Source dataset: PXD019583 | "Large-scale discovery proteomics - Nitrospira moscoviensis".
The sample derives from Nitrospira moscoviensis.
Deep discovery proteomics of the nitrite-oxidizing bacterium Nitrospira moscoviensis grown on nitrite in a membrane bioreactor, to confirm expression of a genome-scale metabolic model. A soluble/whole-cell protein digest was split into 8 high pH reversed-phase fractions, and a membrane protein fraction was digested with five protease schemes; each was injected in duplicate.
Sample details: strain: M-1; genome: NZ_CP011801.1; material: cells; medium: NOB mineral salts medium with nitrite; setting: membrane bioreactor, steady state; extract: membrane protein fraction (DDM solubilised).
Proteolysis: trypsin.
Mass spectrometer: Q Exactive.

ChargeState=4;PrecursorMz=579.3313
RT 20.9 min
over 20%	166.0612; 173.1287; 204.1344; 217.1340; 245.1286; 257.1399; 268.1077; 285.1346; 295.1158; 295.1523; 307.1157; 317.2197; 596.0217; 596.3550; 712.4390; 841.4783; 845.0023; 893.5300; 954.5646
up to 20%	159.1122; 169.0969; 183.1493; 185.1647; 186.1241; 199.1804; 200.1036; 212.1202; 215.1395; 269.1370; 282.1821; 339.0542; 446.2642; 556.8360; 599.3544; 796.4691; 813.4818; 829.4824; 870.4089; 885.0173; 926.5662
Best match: FHPFPPSNLQLIQRRPAPAK
Confidence: uncertain, 60%
Neutral mass: 2313.296 Da
Identified fragments:
| m/z | ion |
|---|---|
| 796.4691 | y14++ |
| 845.0023 | y15++ |
| 893.5300 | y16++ |
| 596.0217 | y16+++ |
| 285.1346 | b2+ |
| 885.0173 | y16-NH3++ |
| 257.1399 | a2+ |
| 596.3550 | y16+++ iso1 |